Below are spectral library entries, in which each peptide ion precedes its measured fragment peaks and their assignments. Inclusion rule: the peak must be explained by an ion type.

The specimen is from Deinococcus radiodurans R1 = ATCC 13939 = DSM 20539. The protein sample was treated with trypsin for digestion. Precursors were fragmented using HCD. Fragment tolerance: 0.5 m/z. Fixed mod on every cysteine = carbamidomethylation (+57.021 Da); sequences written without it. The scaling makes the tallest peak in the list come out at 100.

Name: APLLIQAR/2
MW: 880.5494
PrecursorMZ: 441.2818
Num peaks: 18
141.16 40 a2
158.15 4 y1-NH3
169.12 32 b2
175.15 21 y1
229.20 5 y2-NH3
246.23 6 y2
282.26 15 b3
374.23 21 y3
395.38 8 b4
405.98 27 y7 2+
470.41 5 y4-NH3
487.40 57 y4
488.39 8 y4 M+1
600.52 100 y5
601.52 8 y5 M+1
713.63 93 y6
714.67 9 y6 M+1
810.70 10 y7
How sure: very strong, 99%

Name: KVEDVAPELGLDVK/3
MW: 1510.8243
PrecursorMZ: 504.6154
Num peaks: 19
129.20 33 y1-H2O
147.12 30 y1
246.21 71 y2
357.33 22 b3
370.34 16 b7 2+
435.88 60 y8 2+
472.40 37 b4
474.50 17 y4
531.44 83 y5
532.35 17 y5 M+1
571.42 95 b5
572.39 21 b5 M+1
642.49 94 b6
643.49 24 b6 M+1
644.53 100 y6
755.59 20 y7-H2O
773.57 21 y7
868.57 33 b8
870.63 89 y8
How sure: very strong, 99%